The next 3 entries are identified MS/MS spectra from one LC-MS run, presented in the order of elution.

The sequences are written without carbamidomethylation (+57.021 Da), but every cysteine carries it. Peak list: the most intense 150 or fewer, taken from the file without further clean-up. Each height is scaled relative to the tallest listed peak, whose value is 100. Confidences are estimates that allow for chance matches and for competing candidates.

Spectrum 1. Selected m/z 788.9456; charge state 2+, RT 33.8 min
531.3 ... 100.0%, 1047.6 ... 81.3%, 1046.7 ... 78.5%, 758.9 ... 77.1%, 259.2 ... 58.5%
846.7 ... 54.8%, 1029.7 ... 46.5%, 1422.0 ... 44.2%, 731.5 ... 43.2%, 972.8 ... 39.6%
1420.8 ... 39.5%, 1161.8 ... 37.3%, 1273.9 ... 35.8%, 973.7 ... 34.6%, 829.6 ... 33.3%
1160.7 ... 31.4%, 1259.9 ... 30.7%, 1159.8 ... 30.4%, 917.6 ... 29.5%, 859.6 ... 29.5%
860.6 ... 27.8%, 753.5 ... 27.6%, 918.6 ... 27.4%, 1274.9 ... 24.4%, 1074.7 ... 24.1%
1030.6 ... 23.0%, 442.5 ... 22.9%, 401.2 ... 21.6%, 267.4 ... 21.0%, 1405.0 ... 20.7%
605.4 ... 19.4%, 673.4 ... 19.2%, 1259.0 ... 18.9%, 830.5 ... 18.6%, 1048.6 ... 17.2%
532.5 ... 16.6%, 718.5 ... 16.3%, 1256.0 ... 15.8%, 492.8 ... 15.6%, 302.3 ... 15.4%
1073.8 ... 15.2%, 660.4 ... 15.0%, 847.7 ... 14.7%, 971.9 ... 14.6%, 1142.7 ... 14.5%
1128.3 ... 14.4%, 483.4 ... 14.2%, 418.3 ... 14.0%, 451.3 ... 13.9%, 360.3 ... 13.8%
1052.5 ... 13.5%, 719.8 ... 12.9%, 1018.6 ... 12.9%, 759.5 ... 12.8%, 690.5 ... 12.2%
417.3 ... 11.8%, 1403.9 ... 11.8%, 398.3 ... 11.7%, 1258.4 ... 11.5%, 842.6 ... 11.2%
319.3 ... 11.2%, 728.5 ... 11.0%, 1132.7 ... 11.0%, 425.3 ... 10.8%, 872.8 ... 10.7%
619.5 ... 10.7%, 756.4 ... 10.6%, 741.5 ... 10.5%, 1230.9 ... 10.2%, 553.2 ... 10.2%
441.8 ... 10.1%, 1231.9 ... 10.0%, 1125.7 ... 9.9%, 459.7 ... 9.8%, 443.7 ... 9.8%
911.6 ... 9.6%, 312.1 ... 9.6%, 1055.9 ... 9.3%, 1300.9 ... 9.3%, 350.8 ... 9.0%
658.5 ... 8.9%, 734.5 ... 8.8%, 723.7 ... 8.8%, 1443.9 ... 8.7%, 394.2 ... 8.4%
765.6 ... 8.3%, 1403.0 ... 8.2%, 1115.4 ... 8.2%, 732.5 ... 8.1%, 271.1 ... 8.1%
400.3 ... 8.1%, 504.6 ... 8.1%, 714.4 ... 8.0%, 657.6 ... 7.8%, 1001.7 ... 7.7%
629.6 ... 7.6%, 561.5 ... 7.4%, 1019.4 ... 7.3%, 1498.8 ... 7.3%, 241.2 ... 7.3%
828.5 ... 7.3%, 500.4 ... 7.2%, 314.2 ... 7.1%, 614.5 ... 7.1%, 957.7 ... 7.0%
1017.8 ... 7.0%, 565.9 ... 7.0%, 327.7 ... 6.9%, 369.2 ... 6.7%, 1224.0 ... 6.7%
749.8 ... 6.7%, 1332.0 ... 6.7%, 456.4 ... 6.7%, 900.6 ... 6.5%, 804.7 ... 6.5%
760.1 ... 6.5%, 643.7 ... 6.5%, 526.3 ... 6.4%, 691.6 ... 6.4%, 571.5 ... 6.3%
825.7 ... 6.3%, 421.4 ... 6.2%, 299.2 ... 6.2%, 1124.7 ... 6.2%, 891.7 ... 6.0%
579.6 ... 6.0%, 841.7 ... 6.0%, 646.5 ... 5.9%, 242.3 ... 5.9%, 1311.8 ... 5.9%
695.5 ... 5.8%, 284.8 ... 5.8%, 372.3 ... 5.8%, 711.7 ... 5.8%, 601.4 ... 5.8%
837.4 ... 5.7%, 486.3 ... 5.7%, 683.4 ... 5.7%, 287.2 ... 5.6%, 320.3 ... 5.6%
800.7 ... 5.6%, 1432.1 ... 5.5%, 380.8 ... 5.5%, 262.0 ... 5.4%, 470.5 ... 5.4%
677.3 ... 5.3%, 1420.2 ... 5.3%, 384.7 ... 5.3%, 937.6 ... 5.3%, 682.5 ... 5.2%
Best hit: RFLSTLQAQ(deam)IVSGR - 0.99
Fragment annotation: b2-17 287.2; y3-17 302.3; y3 319.3; b3-17 or y4-18 400.3; b3 417.3; y4 418.3; b4-18 486.3; y5 531.3; y5 13C 532.5; b5 605.4; y6 660.4; a6 690.5; y7-17 714.4; b6 718.5; y7 731.5; y7 13C 732.5; b7-18 828.5; b7-17 829.6; b7-17 13C 830.5; y8-18 841.7; y8-17 842.6; b7 846.7; b7 13C 847.7; y8 859.6; b8-17 900.6; b8 917.6; y9 972.8; b9-17 1029.7; b9-17 13C 1030.6; b9 1046.7; y10 1073.8; b10-17 or y11-18 1142.7; b10 1159.8; y11 1160.7; b11 1259.0; y12 1273.9; y12 13C 1274.9; b13 1403.0; y13 1420.8

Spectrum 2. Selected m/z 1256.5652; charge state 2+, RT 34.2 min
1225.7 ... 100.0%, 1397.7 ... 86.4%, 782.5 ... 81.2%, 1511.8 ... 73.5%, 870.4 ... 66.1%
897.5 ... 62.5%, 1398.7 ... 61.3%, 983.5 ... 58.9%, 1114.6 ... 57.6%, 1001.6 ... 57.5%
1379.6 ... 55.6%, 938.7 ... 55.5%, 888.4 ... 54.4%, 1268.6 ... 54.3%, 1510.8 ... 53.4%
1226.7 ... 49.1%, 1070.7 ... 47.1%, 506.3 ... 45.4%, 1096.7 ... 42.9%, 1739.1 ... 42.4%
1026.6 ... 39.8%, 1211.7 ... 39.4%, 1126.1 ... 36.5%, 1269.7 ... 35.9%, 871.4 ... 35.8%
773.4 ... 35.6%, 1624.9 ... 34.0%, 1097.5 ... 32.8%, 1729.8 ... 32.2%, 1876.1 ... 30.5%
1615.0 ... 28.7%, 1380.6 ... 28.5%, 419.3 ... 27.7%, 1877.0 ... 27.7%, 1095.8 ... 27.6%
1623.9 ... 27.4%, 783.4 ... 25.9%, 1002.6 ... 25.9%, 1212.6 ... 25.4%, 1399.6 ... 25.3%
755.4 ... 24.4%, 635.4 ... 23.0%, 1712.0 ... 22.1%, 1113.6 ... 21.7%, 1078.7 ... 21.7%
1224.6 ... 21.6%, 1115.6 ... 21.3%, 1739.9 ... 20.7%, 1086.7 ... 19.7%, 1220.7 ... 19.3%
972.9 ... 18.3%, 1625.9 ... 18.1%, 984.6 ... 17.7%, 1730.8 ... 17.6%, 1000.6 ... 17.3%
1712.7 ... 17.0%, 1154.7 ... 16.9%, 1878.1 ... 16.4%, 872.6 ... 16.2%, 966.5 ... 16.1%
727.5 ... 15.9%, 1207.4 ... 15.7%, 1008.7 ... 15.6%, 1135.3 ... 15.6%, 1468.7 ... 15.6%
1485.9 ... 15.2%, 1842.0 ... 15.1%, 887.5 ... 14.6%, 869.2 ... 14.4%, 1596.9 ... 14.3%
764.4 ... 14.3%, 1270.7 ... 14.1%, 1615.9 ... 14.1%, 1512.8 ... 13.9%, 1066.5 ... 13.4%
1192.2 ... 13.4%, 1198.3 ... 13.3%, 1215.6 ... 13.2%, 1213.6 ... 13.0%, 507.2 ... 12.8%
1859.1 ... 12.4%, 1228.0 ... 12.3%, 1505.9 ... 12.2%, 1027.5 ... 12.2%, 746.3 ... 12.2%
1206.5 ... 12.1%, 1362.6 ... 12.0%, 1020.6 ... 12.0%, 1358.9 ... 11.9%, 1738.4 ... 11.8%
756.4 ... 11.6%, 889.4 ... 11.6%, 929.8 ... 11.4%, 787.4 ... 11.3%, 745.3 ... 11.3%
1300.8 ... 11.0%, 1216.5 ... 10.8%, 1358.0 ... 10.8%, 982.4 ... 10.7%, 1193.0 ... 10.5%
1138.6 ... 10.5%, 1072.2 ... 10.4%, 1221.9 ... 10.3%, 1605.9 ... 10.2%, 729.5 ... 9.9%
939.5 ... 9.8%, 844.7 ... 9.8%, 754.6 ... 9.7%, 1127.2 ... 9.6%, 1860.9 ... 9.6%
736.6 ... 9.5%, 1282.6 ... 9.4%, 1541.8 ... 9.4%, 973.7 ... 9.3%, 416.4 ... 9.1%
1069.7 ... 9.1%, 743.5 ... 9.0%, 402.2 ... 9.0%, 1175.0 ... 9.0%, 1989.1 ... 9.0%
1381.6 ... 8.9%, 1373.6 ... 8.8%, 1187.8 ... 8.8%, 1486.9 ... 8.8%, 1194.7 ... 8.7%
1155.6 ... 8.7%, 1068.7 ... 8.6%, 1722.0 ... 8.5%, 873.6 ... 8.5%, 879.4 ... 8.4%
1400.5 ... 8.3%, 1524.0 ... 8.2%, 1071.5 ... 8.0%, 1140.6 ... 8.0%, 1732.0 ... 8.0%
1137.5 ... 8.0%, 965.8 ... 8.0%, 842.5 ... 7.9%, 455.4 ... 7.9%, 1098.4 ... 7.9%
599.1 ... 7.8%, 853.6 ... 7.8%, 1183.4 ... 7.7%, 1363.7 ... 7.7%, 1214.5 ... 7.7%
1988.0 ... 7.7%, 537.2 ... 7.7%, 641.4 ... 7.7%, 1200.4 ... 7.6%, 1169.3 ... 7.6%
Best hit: EIETYHN(deam)LLEGGQEDFESSGAGK with an M+1 precursor - 0.85
Fragment annotation: y5 419.3; b4-18 455.4; y6 506.3; y6 13C 507.2; y7 635.4; b6-18 755.4; b6-18 13C 756.4; b6 773.4; y8 782.5; y8 13C 783.4; b7-18 or y17^2 870.4; b7 888.4; b7 13C 889.4; y9 897.5; y18^2 938.7; b8-18 983.5; b8 1001.6; b8 13C 1002.6; y10 1026.6; y10 13C 1027.5; y20^2 1070.7; a9 1086.7; b9-18 1096.7; b9-18 13C 1097.5; b9 1114.6; b9 13C 1115.6; y21^2 1135.3; y11-17 1137.5; y11 or b21^2 1154.7; y12 1211.7; y12 13C 1212.6; a10 1215.6; b10-18 1225.7; b10-18 13C 1226.7; y13 1268.6; y13 13C 1269.7; b11-18 1282.6; b11 1300.8; y14 1397.7; y14 13C 1398.7; b13-17 1468.7; b13 1485.9; b13 13C 1486.9; y15 1510.8; y16 1623.9; y16 13C 1624.9; b15 1729.8; b15 13C 1730.8; y18 1876.1; y18 13C 1877.0; b17-18 1988.0; b17-18 13C 1989.1

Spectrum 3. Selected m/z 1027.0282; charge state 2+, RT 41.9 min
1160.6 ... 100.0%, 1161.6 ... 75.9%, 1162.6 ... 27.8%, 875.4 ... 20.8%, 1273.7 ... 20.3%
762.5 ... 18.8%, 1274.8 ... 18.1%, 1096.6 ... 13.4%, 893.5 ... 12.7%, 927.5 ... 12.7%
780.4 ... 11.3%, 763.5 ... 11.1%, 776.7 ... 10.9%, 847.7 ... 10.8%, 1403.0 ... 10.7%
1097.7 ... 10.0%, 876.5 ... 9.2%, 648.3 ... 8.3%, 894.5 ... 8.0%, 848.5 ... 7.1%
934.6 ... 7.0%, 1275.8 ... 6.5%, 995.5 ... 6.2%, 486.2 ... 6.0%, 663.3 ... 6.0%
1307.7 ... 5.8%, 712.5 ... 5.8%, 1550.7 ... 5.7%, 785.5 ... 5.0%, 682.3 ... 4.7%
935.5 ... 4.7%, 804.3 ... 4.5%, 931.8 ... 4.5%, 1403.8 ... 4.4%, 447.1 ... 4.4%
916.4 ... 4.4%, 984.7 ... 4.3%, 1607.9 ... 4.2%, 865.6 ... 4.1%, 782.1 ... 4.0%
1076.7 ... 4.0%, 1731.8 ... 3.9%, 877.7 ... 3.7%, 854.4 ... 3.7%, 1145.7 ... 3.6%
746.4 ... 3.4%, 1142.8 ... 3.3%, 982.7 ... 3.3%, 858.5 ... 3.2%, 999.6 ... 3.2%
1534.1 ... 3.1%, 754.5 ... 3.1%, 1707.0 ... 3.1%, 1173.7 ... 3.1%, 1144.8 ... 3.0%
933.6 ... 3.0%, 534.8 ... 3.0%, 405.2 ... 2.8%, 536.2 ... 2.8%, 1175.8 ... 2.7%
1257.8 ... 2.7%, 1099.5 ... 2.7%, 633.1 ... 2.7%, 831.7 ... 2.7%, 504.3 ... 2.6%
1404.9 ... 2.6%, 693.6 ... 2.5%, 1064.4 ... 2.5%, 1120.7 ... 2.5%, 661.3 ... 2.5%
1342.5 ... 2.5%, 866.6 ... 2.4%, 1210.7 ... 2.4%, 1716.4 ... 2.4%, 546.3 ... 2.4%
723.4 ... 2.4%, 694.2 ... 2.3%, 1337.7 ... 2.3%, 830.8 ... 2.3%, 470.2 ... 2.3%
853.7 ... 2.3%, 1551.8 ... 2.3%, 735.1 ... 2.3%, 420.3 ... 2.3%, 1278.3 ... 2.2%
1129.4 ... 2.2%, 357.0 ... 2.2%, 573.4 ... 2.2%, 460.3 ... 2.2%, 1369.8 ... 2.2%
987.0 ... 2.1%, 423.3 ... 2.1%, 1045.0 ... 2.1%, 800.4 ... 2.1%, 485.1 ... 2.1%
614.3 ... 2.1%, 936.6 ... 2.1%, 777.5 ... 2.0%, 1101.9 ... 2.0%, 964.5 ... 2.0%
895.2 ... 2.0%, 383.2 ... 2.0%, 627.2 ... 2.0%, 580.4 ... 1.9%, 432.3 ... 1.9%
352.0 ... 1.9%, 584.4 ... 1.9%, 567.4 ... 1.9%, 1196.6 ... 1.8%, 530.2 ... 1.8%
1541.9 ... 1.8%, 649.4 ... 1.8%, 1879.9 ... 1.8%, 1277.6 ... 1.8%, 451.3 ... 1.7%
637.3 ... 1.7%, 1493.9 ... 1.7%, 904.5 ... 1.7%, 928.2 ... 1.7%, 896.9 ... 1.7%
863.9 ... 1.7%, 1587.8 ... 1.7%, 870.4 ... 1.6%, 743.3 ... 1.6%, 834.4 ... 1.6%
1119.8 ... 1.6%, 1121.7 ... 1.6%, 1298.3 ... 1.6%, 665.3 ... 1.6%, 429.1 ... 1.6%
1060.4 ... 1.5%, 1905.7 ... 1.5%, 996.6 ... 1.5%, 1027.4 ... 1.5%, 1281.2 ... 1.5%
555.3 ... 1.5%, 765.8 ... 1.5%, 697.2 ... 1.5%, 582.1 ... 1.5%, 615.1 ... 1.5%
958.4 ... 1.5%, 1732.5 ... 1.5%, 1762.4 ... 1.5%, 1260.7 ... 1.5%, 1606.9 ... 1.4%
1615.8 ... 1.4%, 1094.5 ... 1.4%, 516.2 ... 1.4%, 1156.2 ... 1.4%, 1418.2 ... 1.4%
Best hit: TVFVGFELPESAQNIVM(ox)R - 0.99
Fragment annotation: b5-18 486.2; b5 504.3; y5 648.3; y5 13C 649.4; b7-18 762.5; b7-18 13C 763.5; y6 776.7; y6 13C 777.5; b7 780.4; y7 847.7; a8 865.6; b8-18 875.4; b8-18 13C 876.5; b8 893.5; b8 13C 894.5; y8 934.6; y8 13C 935.5; y10 1160.6; y10 13C 1161.6; y11 1273.7; y11 13C 1274.8; y12 1403.0; y12 13C 1403.8

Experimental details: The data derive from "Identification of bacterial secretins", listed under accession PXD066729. Sample details: organism: Oscillatoria lutea; material: cell envelope. Digested with trypsin. Which instrument and fragmentation? LTQ Orbitrap Elite and CID. Fragment m/z values are accurate only to about 0.5.